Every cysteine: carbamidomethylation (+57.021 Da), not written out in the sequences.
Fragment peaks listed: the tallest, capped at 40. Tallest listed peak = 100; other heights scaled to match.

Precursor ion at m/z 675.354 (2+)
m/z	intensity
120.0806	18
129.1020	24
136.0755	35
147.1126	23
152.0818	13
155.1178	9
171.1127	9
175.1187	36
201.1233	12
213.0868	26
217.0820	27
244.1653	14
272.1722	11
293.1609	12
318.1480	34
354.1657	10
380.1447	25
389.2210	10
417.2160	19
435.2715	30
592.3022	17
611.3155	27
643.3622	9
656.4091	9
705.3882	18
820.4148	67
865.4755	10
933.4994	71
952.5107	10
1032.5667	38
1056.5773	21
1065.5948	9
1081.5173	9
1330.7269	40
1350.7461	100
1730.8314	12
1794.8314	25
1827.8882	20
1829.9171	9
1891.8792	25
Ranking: {"LGM(ox)VIDLTNTTR": "90%"}
PTMs: oxidation on M3; Chemical formula: C56H100N16O20S; Theoretical neutral mass: 1348.7021 Da; Explained intensity: 35%; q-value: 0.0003; Residues whose order the peaks leave open: L1-G2, T8-T11
Ion assignments: 171.1127 = b2; 175.1187 = y1; 318.1480 = b3; 389.2210 = a4; 417.2160 = b4; 592.3022 = y5; 643.3622 = p-CH4SO^2; 705.3882 = y6; 820.4148 = y7; 933.4994 = y8; 1032.5667 = y9

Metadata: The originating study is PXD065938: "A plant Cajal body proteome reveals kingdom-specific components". The origin of the sample is Nicotiana benthamiana. Sample details: material: leaf nuclear fractions and isolated Cajal bodies; extract: fluorescence-activated sorted nuclei and particles, crosslink reversed; method: label-free, Orbitrap Exploris 480, top20 HCD; pooled peak list. Protease: trypsin. Fragment m/z values are singly charged equivalents where a charge could be assigned, and as recorded otherwise.